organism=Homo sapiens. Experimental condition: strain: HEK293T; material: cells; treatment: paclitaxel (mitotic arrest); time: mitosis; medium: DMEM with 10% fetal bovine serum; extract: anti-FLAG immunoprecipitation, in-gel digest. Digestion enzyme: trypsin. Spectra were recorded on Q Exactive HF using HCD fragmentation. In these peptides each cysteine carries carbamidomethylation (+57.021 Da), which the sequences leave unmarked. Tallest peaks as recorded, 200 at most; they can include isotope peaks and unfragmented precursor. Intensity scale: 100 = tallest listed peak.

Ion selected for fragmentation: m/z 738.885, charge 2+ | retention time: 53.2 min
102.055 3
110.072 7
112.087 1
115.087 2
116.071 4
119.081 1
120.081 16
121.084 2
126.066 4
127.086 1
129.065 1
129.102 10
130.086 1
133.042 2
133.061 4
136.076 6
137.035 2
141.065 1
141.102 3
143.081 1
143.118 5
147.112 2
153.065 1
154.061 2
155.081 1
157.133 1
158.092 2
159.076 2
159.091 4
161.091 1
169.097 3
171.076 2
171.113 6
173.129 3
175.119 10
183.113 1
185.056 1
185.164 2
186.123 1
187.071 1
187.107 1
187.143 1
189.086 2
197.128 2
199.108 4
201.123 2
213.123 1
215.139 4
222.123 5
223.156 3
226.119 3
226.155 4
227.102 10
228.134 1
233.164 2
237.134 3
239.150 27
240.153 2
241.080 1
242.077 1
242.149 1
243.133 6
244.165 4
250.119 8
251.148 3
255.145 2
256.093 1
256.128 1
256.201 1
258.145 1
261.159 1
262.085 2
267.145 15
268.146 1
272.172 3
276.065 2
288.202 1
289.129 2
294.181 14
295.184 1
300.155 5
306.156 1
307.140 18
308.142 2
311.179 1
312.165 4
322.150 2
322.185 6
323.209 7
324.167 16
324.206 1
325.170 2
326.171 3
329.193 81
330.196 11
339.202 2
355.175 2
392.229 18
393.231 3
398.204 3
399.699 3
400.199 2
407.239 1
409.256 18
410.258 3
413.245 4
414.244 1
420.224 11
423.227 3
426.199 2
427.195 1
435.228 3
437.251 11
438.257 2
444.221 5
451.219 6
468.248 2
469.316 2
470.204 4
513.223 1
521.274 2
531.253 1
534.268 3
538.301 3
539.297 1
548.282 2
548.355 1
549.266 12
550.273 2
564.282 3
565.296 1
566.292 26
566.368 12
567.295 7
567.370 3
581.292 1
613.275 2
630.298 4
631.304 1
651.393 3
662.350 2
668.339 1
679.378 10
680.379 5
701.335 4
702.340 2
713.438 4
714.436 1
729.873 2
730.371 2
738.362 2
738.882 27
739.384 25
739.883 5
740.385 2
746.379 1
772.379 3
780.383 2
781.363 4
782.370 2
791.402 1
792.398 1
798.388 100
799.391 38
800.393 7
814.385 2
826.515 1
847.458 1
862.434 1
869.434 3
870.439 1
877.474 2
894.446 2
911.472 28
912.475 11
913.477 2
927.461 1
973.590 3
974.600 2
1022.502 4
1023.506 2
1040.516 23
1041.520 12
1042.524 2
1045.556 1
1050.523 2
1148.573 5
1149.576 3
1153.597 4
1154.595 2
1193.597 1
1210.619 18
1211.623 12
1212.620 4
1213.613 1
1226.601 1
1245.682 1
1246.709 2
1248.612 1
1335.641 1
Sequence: H(+15.99)LGLEIPAWDGPR, probability 0.80
Neutral mass: 1475.755 Da
Peak annotations:
* 102.055 = imm(E)
* 110.072 = imm(H)
* 112.087 = imm(R-NH3)
* 126.066 = a1
* 127.086 = int. GP-CO
* 141.102 = int. PA-CO
* 143.118 = int. LG-CO
* 155.081 = int. GP
* 158.092 = y1-NH3
* 159.091 = imm(W)
* 169.097 = int. PA
* 171.113 = int. LG
* 175.119 = y1
* 215.139 = int. LE-CO
* 239.150 = a2
* 240.153 = a2 isotope
* 243.133 = int. LE
* 255.145 = y2-NH3
* 267.145 = b2
* 268.146 = b2 isotope
* 272.172 = y2
* 300.155 = int. GLE
* 306.156 = b3-H2O
* 312.165 = y3-NH3
* 324.167 = b3
* 325.170 = b3 isotope
* 329.193 = y3
* 330.196 = y3 isotope
* 355.175 = int. PAW
* 399.699 = y7 2+
* 400.199 = y7 2+ isotope
* 409.256 = a4
* 410.258 = a4 isotope
* 427.195 = y4-NH3
* 437.251 = b4
* 438.257 = b4 isotope
* 444.221 = y4
* 470.204 = int. PAWD
* 538.301 = a5
* 548.282 = b5-H2O
* 566.292 = b5
* 567.295 = b5 isotope
* 613.275 = y5-NH3
* 630.298 = y5
* 631.304 = y5 isotope
* 662.350 = y12 2+
* 679.378 = b6
* 680.379 = b6 isotope
* 701.335 = y6
* 702.340 = y6 isotope
* 729.873 = precursor-H2O 2+
* 730.371 = precursor-H2O 2+ isotope
* 738.882 = precursor 2+
* 739.384 = precursor 2+ isotope
* 739.883 = precursor 2+ 2nd isotope
* 740.385 = precursor 2+ 3rd isotope
* 780.383 = y7-H2O
* 781.363 = y7-NH3
* 782.370 = y7-NH3 isotope
* 798.388 = y7
* 799.391 = y7 isotope
* 800.393 = y7 2nd isotope
* 894.446 = y8-NH3
* 911.472 = y8
* 912.475 = y8 isotope
* 913.477 = y8 2nd isotope
* 1022.502 = y9-H2O
* 1023.506 = y9-H2O isotope
* 1040.516 = y9
* 1041.520 = y9 isotope
* 1042.524 = y9 2nd isotope
* 1148.573 = b10
* 1149.576 = b10 isotope
* 1153.597 = y10
* 1154.595 = y10 isotope
* 1193.597 = y11-NH3
* 1210.619 = y11
* 1211.623 = y11 isotope
* 1212.620 = y11 2nd isotope
* 1213.613 = y11 3rd isotope